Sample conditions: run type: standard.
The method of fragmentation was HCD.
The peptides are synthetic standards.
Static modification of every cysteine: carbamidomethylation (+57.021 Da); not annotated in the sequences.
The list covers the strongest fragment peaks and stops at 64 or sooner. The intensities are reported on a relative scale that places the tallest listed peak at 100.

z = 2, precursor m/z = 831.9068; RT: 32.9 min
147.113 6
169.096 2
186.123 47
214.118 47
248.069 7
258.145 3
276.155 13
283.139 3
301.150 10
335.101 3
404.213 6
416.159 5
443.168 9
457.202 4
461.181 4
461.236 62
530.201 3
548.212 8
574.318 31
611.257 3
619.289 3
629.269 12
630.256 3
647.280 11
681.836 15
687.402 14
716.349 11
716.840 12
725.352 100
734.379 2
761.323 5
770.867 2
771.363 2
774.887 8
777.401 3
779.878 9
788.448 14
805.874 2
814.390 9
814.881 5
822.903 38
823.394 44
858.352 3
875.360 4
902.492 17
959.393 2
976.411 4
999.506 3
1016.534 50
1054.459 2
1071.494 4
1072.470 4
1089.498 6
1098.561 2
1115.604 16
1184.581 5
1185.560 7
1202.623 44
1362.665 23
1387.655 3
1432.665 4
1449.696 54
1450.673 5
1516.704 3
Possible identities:
1. NVSCSVNNTLLGQEK: very high, 99%
PTMs: only the fixed ones | Formula: C67H115N21O26S | Calculated monoisotopic mass: 1661.8043 Da | Mass error: -3.1 ppm | Observed mass: 1661.799 Da | Stretches of unproven order: none
Fragment matches:
y1: 147.113
a2: 186.123
b2: 214.118
internal SC: 248.069
y2-18: 258.145
y2: 276.155
b3-18: 283.139
b3: 301.150
internal SCS: 335.101
y3: 404.213
b4-18: 443.168
b4: 461.181
y4: 461.236
b5-18: 530.201
b5: 548.212
y5: 574.318
a6: 619.289
b6-18: 629.269
b6-17: 630.256
b6: 647.280
y12(2+): 681.836
y6: 687.402
y13-18(2+): 716.349
y13-17(2+): 716.840
y13(2+): 725.352
b7: 761.323
y14(2+): 774.887
y7: 788.448
precursor-18(2+): 822.903
precursor-17(2+): 823.394
b8: 875.360
y8: 902.492
b9-17: 959.393
b9: 976.411
y9-17: 999.506
y9: 1016.534
b10-18: 1071.494
b10-17: 1072.470
b10: 1089.498
y10: 1115.604
b11-18: 1184.581
b11-17: 1185.560
y12: 1362.665
b13: 1387.655
y13-17: 1432.665
y13: 1449.696
b14: 1516.704